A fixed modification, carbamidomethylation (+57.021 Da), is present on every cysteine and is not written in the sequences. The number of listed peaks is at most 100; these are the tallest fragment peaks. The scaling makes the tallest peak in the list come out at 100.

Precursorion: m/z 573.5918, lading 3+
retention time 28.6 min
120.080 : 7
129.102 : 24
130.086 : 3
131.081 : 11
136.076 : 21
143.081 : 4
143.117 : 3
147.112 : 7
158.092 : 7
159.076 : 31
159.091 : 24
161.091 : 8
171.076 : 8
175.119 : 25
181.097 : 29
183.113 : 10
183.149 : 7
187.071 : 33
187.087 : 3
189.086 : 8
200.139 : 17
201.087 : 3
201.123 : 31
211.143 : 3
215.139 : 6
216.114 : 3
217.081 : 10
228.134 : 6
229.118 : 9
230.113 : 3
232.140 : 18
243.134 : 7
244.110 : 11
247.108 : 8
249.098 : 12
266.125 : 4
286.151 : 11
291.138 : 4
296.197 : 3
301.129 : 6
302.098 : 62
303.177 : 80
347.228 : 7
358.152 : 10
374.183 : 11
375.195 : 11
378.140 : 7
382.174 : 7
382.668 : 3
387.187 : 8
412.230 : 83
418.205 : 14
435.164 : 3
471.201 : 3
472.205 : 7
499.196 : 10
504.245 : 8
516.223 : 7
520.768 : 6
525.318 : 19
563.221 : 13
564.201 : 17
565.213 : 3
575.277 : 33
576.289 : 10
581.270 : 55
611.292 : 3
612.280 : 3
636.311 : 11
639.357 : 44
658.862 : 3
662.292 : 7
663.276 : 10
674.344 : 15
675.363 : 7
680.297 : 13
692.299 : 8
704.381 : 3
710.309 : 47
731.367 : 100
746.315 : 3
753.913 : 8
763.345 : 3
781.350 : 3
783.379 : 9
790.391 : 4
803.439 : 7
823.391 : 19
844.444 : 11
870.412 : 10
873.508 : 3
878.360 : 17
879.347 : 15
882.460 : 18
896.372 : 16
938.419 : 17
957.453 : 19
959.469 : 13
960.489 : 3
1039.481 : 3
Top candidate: QHEGEVTDLEYDQR
Reliability: secure, 99%
Precursor error: -0.5 ppm
Explained intensity: 33%
Observed mass: 1717.754 Da
Order not fixed by the main ion series: Q1-H2, E3-V6
Annotated peaks:
ion	m/z
y1+	175.12
y2+	303.18
y3+	418.21
y4+	581.27
y4++	291.14
y5+	710.31
y6+	823.39
y7+	938.42
y8+	1039.48
b2+	266.13
b6+	680.30
b7+	781.35
b8+	896.37
y1-NH3+	158.09
y2-NH3+	286.15
y5-H2O+	692.30
b2-NH3+	249.10
b3-NH3+	378.14
b4-NH3+	435.16
b5-H2O+	563.22
b5-NH3+	564.20
b6-H2O+	662.29
b6-NH3+	663.28
b7-H2O+	763.35
b7-H2O++	382.17
b7-NH3++	382.67
b8-H2O+	878.36
b8-NH3+	879.35
int(GEVT)	387.19
immonium Y	136.08

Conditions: Material from Toxoplasma gondii GT1 was analysed. Protein cleavage by trypsin. Acquisition was done on Q Exactive Plus.